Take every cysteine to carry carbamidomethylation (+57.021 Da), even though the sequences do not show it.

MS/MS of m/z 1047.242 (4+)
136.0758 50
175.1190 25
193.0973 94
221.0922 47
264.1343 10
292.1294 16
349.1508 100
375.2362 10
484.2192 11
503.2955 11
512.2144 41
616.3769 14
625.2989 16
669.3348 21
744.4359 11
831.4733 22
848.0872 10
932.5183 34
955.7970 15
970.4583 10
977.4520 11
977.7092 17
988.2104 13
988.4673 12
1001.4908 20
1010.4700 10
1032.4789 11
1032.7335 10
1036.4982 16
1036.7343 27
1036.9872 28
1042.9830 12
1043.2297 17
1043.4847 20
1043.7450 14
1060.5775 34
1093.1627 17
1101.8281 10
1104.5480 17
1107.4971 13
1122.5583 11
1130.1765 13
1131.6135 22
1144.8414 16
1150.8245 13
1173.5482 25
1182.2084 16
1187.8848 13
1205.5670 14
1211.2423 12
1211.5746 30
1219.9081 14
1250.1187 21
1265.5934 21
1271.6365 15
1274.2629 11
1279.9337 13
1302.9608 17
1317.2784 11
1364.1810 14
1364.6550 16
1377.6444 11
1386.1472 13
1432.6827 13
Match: no peptide assigned
Observed mass: 4184.939 Da

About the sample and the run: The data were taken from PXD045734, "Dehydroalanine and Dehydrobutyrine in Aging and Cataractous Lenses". Origin (species): Homo sapiens. Sample details: material: lens fiber cells; extract: urea-soluble fraction; lens region: inner nucleus. Protease for the digest: trypsin. For these measurements the instrument was Q Exactive and fragmentation was done by HCD.